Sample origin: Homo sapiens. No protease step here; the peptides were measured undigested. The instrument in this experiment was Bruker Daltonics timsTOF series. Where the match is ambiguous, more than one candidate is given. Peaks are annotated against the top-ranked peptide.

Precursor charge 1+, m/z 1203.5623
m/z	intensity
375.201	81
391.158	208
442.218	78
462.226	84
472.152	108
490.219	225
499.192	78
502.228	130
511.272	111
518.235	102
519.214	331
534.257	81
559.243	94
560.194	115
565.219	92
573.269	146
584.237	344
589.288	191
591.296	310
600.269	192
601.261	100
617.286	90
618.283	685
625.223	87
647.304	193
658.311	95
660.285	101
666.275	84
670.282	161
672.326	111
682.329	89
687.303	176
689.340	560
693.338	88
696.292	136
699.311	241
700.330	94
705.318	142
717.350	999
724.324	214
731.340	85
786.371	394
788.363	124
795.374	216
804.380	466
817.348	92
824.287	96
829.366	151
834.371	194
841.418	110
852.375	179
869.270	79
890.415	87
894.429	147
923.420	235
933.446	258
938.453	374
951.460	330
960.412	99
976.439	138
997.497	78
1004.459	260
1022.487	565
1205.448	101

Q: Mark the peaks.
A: 375.201 = b3, 391.158 = int(FQD), 490.219 = int(FQDV), 519.214 = int(QFQD), 600.269 = b5-H2O, 601.261 = b5-NH3, 618.283 = b5, 700.330 = b6-NH3, 717.350 = b6, 786.371 = b7-H2O, 804.380 = b7, 829.366 = y7, 933.446 = b8-H2O, 951.460 = b8, 976.439 = y8, 1022.487 = b9

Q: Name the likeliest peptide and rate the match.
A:
  VQFQDVSFAY (0.99)